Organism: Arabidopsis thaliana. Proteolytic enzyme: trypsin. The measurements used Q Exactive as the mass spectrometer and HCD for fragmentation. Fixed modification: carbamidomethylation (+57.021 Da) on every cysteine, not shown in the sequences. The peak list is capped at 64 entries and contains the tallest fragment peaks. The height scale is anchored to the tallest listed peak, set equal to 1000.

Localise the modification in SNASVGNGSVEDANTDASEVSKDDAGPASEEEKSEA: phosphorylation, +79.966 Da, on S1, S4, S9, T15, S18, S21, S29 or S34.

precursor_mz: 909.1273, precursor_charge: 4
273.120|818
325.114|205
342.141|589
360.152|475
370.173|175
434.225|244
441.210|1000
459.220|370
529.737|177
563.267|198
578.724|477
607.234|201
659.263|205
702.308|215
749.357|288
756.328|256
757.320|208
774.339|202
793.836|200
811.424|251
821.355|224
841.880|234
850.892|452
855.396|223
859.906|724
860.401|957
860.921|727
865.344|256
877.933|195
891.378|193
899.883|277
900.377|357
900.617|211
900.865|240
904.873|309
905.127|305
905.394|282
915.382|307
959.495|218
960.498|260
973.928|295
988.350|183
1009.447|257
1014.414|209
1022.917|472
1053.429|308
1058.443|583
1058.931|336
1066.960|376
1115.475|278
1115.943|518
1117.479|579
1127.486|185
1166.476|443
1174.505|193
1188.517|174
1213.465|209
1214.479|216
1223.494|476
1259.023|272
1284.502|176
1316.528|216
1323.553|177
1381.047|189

The site is S29, that is, SNASVGNGSVEDANTDASEVSKDDAGPAS[+79.9663]EEEKSEA. The ion evidence from y4 at 434.225, y5 at 563.267 and y7 at 821.355 matches a modified S29 and not a modification on S34. What is seen for y10^2 at 578.724, y11^2 at 607.234 and y11 at 1213.465 fits S29 and does not fit S21. Judged by y10^2 at 578.724, y16^2 at 865.344 and y11 at 1213.465, the fit is to S29 and not to S18.

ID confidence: confident, 99%
Fragment ions: 273.12 = b3; 342.14 = b4-18; 360.15 = b4; 434.23 = y4; 441.21 = b5-18; 459.22 = b5; 529.74 = y10-98^2; 563.27 = y5; 578.72 = y10^2; 607.23 = y11^2; 756.33 = b9-18; 774.34 = b9; 821.36 = y7; 855.40 = b10-18; 865.34 = y16^2; 904.87 = p-17^4; 905.13 = p-17^4+i; 973.93 = y19-98^2; 988.35 = y8; 1009.45 = y20-98^2; 1022.92 = y19^2; 1058.44 = y20^2; 1066.96 = y21-98^2; 1115.94 = y21^2; 1117.48 = b12; 1166.48 = y22^2; 1174.51 = y23-98^2; 1188.52 = b13; 1213.47 = y11; 1214.48 = y23-18^2; 1223.49 = y23^2; 1259.02 = y24^2; 1284.50 = y12; 1316.53 = y25^2; 1381.05 = y26^2